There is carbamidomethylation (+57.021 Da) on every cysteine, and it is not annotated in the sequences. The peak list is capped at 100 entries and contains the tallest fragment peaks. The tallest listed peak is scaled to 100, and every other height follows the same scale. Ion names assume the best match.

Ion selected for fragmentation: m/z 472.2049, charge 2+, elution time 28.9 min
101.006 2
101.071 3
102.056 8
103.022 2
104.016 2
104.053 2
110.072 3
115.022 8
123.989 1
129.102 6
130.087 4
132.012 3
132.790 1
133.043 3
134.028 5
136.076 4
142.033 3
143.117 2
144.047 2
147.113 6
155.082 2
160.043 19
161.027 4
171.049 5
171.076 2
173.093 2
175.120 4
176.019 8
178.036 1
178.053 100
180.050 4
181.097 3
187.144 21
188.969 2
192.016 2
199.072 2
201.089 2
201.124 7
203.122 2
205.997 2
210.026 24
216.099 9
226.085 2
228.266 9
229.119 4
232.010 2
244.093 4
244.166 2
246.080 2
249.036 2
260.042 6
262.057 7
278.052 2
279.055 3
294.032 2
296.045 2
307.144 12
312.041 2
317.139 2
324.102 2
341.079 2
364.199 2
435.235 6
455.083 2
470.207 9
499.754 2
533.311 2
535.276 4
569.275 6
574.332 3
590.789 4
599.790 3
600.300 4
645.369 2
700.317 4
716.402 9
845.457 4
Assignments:
y1	147.113
y2	307.144
y3	470.207
y4	569.275
y5	700.317
b2	244.093
y1-H2O	129.102
y1-NH3	130.087
b2-H2O	226.085
a2	216.099
immonium E	102.056
immonium M	104.053
immonium C(cam)	133.043
immonium Y	136.076
First choice: NEMVYCK
Match probability: 90%
Formula: C39H62N10O13S2; Monoisotopic mass: 942.3939 Da; Precursor mass error: +1.4 ppm; Observed mass: 942.395 Da; Residues whose order the peaks leave open: N1-E2

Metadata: Taxonomy: Temnothorax nylanderi. Protease used: trypsin. Which instrument and fragmentation? Q Exactive HF and HCD.